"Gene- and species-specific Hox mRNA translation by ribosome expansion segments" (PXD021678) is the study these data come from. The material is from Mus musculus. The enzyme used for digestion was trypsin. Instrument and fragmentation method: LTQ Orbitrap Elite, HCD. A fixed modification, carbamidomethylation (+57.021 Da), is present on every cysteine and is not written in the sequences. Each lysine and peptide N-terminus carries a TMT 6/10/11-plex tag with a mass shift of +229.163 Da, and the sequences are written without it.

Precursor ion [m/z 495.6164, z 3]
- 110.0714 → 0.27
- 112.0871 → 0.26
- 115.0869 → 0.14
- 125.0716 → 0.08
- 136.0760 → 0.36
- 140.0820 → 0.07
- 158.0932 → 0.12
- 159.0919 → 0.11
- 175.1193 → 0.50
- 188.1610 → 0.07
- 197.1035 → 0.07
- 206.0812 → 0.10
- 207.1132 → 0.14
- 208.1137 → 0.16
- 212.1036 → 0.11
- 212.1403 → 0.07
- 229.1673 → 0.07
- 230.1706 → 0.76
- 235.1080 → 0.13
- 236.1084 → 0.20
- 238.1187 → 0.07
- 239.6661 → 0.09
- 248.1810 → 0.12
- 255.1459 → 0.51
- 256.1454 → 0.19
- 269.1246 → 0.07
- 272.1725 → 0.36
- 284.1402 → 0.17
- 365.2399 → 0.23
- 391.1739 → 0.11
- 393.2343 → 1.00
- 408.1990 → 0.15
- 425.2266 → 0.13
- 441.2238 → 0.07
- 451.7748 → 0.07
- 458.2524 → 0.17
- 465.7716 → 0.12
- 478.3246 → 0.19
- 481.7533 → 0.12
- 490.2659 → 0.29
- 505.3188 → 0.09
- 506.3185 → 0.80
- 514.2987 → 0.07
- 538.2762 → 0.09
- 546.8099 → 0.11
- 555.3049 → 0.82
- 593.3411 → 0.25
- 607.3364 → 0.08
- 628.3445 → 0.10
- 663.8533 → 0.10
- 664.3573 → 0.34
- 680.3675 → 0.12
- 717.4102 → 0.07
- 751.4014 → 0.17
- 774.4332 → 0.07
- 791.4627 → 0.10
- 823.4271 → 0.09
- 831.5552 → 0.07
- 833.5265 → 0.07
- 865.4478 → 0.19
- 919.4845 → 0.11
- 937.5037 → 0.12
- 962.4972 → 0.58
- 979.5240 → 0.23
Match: YIPNGRPWPR
Estimated confidence: 99%
Chemical formula: C67[13C]4H106N19[15N]O15
Theoretical neutral mass: 1483.8251 Da
Mass error: +1.5 ppm
Share of listed intensity explained: 71%
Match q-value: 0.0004
From protein: RNA-binding motif, single-stranded-interacting protein 1 (Rbms1, Q91W59)
Position in protein: 237-246
Taxon: Mus musculus
Peak identities:
y1 175.1193
y2 272.1725
y3 458.2524
y4 555.3049
y8 979.5240
y8^2 490.2659
y9^2 546.8099
b1 393.2343
b2 506.3185
b4 717.4102
b5 774.4332
b6^2 465.7716
b7^2 514.2987
b8^2 607.3364
y1-NH3 158.0932
y2-NH3 255.1459
y3-NH3 441.2238
y4-NH3 538.2762
y6-NH3 751.4014
y7-NH3 865.4478
y8-NH3 962.4972
y8-NH3^2 481.7533
a1 365.2399
a2 478.3246
internal PN 212.1036
internal PW-CO 256.1454
internal PNG 269.1246
internal PW 284.1402
internal PNGR 425.2266
Imm-R-NH3 112.0871
Imm-Y 136.0760
Imm-W 159.0919
tag ion 230.1706